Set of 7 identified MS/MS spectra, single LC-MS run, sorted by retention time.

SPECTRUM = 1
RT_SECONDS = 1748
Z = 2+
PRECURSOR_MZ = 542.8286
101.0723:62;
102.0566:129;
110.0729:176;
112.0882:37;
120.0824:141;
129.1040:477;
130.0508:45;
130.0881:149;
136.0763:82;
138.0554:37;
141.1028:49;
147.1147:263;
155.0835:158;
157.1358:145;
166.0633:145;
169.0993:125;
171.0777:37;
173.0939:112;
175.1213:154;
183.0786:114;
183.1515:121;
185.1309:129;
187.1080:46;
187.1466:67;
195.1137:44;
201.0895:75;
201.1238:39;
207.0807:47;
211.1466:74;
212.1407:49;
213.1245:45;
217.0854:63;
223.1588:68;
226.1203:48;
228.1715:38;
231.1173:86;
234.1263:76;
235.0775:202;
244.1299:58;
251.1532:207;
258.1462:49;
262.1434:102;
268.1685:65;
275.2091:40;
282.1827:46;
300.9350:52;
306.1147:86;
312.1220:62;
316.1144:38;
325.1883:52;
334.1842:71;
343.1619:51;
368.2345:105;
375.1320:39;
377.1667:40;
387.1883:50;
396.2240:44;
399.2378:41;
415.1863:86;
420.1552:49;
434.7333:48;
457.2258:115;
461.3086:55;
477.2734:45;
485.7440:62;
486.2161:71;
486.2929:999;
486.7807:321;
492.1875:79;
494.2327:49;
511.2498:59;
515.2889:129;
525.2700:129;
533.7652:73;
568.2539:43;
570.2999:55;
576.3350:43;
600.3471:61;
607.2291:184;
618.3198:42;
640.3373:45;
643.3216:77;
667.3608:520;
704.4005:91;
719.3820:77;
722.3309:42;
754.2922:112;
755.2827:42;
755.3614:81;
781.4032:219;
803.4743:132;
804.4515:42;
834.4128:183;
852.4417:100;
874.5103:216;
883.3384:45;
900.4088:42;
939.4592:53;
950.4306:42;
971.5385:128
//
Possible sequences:
1. IPAVQDSVKK, 90%
Calculated mass: 1083.6288 Da
Observed mass: 1083.643 Da
Identified fragments: y9^2+ at 486.2929, y1-18 at 129.1040, y1 at 147.1147, y8 at 874.5103, y1-17 at 130.0881, y7 at 803.4743, y9 at 971.5385, a2 at 183.1515, y6 at 704.4005, b2 at 211.1466, imm Q at 101.0723, y4 at 461.3086, b3 at 282.1827, y9-18^2+ at 477.2734, y5 at 576.3350, y2 at 275.2091

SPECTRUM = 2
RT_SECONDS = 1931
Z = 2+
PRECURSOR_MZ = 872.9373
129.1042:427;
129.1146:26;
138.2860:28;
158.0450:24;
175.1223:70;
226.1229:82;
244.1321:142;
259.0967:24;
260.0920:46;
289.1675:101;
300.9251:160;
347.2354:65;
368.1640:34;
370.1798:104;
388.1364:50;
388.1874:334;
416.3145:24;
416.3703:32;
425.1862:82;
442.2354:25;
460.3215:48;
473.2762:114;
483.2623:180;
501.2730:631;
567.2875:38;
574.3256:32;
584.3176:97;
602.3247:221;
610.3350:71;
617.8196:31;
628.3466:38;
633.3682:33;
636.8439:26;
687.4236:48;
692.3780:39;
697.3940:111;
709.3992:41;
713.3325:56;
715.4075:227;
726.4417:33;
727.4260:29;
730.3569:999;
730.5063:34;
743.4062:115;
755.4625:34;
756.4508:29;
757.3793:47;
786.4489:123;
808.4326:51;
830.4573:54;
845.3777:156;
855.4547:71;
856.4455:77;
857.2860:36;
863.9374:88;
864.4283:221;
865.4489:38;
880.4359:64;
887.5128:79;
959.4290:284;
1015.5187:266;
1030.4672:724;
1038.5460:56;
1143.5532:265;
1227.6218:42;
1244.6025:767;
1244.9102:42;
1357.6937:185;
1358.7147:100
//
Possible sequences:
1. SGDKITIANDPTNENR, 99%
Calculated mass: 1743.8388 Da
Observed mass: 1743.860 Da
Identified fragments: y6 at 730.3569, y11 at 1244.6025, y9 at 1030.4672, b5 at 501.2730, b4 at 388.1874, y8 at 959.4290, b10 at 1015.5187, y10 at 1143.5532, b7 at 715.4075, p-17^2+ at 864.4283, b6 at 602.3247, y12 at 1357.6937, b5-18 at 483.2623, y7 at 845.3777, internal DK at 244.1321, b8 at 786.4489, a5 at 473.2762, b7-18 at 697.3940, b4-18 at 370.1798, y2 at 289.1675, p-18^2+ at 863.9374, y1 at 175.1223, y6-17 at 713.3325, b3 at 260.0920, a6 at 574.3256, imm R at 129.1146, b9-17^2+ at 442.2354

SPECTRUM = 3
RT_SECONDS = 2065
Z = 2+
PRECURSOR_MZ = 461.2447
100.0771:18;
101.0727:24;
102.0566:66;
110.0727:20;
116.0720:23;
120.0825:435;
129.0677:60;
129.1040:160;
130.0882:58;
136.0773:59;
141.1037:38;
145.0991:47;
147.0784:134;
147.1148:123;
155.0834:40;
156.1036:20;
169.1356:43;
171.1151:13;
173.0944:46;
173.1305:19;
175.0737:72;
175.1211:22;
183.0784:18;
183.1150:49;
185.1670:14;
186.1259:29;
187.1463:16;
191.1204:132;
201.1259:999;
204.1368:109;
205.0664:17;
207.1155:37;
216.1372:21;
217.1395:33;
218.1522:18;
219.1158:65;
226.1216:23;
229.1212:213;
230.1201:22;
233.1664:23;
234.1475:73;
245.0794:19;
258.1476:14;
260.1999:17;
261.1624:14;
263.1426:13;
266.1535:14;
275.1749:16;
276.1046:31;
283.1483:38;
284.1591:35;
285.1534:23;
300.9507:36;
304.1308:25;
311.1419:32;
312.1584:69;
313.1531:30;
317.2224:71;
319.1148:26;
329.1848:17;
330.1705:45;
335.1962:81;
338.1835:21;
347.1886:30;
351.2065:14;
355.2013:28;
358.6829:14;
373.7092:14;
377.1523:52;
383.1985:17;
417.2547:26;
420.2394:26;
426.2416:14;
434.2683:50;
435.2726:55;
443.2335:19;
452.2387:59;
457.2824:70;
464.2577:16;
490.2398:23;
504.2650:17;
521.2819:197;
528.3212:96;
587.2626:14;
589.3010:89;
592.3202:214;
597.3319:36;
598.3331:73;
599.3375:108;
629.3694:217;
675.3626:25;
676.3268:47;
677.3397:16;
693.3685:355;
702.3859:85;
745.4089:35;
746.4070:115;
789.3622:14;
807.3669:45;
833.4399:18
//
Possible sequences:
1. DLTAGM[Oxidation]IGK, 99%
Calculated mass: 920.4637 Da
Observed mass: 920.475 Da
Identified fragments: a2 at 201.1259, y7 at 693.3685, y7-64 at 629.3694, y6 at 592.3202, b2 at 229.1212, y5 at 521.2819, y1-18 at 129.1040, y1 at 147.1148, y2 at 204.1368, y6-64 at 528.3212, y3 at 317.2224, y5-64 at 457.2824, b3-18 at 312.1584, internal AG at 129.0677, p-18^2+ at 452.2387, y1-17 at 130.0882, internal TAGM[Oxidation] at 377.1523, internal TA-28 at 145.0991, internal TA at 173.0944, b3 at 330.1705, internal TA-18 at 155.0834, internal AGM[Oxidation] at 276.1046, y7^2+ at 347.1886, y2-18 at 186.1259, y7-18 at 675.3626, internal AG-28 at 101.0727, y7-18^2+ at 338.1835, b4-18 at 383.1985, internal GM[Oxidation] at 205.0664, y4 at 464.2577, b6-18 at 587.2626, internal IG at 171.1151

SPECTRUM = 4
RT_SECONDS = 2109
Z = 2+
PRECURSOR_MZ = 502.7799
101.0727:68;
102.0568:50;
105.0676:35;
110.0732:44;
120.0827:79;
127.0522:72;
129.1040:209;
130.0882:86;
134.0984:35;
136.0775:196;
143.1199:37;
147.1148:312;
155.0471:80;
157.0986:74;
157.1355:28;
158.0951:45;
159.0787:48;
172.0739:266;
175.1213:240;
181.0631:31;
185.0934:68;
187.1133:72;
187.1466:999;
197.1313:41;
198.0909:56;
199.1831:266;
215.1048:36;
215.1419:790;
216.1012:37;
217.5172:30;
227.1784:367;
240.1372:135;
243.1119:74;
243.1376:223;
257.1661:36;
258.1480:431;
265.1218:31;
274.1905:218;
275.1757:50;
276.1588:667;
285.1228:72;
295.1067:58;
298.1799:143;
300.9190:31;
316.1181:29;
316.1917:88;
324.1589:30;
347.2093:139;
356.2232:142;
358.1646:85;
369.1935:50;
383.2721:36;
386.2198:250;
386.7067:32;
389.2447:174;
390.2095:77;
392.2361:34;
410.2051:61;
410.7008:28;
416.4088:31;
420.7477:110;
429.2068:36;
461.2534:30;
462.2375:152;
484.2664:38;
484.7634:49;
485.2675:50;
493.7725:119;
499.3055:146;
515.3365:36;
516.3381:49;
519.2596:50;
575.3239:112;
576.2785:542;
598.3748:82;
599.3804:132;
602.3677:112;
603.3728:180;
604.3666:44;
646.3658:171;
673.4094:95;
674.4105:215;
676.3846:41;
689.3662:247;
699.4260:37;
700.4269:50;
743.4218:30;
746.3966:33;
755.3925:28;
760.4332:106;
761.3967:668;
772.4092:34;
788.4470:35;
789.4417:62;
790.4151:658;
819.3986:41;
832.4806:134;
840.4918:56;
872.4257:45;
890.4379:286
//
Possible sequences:
1. TLTLGETNR, 99%
Calculated mass: 1003.5298 Da
Observed mass: 1003.545 Da
Identified fragments: a2 at 187.1466, b2 at 215.1419, y7 at 790.4151, y5 at 576.2785, y6 at 689.3662, y1 at 175.1213, b3-18 at 298.1799, p-18^2+ at 493.7725, b3 at 316.1917, y4 at 519.2596, imm E at 102.0568, y1-17 at 158.0951, b2-18 at 197.1313, y7-18 at 772.4092, y7-18^2+ at 386.7067
Likely co-fragmented peptide: GNASASLNLR/2 at m/z 501.78, with b2 at 172.0739, b3 at 243.1119, y4 at 515.3365, y5 at 602.3677, y6 at 673.4094

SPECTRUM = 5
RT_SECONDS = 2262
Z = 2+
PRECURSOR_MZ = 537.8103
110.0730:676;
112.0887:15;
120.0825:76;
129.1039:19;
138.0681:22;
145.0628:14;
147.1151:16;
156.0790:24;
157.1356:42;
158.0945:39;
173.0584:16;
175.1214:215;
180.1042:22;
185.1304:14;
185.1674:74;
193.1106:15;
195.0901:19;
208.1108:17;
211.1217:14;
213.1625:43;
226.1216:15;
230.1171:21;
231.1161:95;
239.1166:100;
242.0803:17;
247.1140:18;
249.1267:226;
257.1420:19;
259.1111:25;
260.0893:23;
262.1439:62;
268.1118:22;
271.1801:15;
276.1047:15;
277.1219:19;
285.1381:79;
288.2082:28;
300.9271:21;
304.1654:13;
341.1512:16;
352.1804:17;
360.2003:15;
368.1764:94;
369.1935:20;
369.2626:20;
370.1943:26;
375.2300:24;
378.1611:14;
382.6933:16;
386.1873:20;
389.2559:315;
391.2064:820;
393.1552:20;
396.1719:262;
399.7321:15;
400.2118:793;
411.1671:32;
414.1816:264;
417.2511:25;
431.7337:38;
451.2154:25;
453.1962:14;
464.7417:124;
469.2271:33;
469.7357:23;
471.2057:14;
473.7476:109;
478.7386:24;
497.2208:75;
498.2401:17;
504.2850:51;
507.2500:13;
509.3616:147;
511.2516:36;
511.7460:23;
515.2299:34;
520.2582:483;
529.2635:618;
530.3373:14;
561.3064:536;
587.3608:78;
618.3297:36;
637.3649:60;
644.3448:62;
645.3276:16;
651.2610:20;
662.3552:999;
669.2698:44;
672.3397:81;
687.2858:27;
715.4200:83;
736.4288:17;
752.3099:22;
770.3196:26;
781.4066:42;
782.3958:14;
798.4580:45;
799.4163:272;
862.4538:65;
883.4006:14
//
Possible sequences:
1. VLM[Oxidation]QGIIER, 99%
Calculated mass: 1073.5903 Da
Observed mass: 1073.606 Da
Identified fragments: y1 at 175.1214, y6 at 715.4200, y5 at 587.3608, a2 at 185.1674, y7 at 862.4538, y7-64 at 798.4580, b2 at 213.1625, y1-17 at 158.0945, y7^2+ at 431.7337, y3 at 417.2511, b3 at 360.2003, imm R-17 at 112.0887, y7-64^2+ at 399.7321, y4 at 530.3373, y2 at 304.1654

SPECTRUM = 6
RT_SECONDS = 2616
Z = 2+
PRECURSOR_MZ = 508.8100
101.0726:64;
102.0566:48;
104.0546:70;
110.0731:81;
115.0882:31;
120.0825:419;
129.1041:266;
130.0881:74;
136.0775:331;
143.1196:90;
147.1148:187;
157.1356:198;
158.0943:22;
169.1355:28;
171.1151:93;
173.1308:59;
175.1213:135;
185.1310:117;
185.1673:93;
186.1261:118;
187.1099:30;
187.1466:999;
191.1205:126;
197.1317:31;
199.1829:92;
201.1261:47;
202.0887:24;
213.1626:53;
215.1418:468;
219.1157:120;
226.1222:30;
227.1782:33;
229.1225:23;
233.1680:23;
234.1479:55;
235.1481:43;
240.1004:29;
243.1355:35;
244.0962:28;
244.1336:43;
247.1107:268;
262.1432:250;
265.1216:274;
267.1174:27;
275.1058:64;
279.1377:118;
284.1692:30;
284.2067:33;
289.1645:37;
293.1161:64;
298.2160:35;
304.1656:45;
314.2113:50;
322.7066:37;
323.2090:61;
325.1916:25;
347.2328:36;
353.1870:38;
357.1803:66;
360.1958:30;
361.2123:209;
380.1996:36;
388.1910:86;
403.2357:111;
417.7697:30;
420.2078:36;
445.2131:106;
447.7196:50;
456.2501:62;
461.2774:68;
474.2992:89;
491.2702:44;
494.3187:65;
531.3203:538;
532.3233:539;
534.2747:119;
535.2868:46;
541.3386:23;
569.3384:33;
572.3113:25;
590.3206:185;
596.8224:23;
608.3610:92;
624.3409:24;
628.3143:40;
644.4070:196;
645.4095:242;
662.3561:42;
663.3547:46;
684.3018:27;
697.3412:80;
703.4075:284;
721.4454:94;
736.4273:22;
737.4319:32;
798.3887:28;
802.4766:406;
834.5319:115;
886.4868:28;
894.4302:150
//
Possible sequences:
1. TLVIENISK, 99%
Calculated mass: 1015.5914 Da
Observed mass: 1015.605 Da
Identified fragments: a2 at 187.1466, b2 at 215.1418, y7 at 802.4766, y6 at 703.4075, y1-18 at 129.1041, y1 at 147.1148, y5 at 590.3206, y1-17 at 130.0881, y4 at 461.2774, internal IEN at 357.1803, internal VIEN at 456.2501, y2 at 234.1479, b3 at 314.2113, imm E at 102.0566, y3 at 347.2328, b2-18 at 197.1317, y5-18 at 572.3113

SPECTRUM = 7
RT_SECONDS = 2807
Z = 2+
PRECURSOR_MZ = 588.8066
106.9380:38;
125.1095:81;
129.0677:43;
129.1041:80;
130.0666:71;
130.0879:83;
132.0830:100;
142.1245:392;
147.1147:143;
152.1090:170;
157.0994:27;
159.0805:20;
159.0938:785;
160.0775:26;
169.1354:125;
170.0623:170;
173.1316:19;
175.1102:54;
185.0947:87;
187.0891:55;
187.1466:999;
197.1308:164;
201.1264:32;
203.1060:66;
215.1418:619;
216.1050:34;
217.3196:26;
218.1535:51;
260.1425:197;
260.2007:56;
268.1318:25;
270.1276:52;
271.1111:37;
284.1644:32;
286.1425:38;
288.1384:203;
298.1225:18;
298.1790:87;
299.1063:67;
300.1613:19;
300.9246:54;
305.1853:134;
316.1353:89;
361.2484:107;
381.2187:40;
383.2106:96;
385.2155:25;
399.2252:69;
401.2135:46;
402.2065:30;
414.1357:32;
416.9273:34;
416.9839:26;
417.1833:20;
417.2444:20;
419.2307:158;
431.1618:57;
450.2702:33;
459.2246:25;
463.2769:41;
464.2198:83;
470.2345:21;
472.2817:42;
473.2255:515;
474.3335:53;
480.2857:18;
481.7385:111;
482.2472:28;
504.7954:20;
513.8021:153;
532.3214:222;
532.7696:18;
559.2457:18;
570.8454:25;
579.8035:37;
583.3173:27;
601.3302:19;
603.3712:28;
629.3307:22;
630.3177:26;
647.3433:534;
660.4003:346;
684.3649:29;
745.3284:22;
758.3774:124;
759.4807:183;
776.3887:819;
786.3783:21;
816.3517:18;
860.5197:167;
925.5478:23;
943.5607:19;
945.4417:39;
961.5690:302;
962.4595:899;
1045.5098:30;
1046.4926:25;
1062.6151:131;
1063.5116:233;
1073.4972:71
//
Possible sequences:
1. LTWEDLNSAK, 99%
Calculated mass: 1175.5823 Da
Observed mass: 1175.599 Da
Identified fragments: a2 at 187.1466, y8 at 962.4595, y7 at 776.3887, imm W at 159.0938, b2 at 215.1418, y6 at 647.3433, y8-17^2+ at 473.2255, y9 at 1063.5116, y5 at 532.3214, internal TW at 288.1384, internal TW-28 at 260.1425, b2-18 at 197.1308, y4 at 419.2307, y1 at 147.1147, y3 at 305.1853, b6 at 758.3774, y8^2+ at 481.7385, b3-18 at 383.2106, internal WE at 316.1353, y1-17 at 130.0879, y1-18 at 129.1041, internal WED at 431.1618, internal TW-18 at 270.1276, y2 at 218.1535, y8-17 at 945.4417, p-18^2+ at 579.8035, y2-17 at 201.1264, y9-18 at 1045.5098, y4-17 at 402.2065, y6-17 at 630.3177, y9-17 at 1046.4926, y6-18 at 629.3307, internal TWE at 417.1833, internal WE-18 at 298.1225
Likely co-fragmented peptide: ITTTVGEITLK/2 at m/z 588.36, with y2 at 260.2007, y3 at 361.2484, y4 at 474.3335, y6 at 660.4003, y8 at 860.5197, y9 at 961.5690, y10 at 1062.6151

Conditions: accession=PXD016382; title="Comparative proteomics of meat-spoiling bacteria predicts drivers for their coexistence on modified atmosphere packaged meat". Experimental condition: material: bacterial cells; medium: meat simulation medium; time: exponential growth phase. Enzyme used for proteolysis: trypsin. Peptides were fragmented with HCD and the spectra were recorded on Q Exactive HF-X.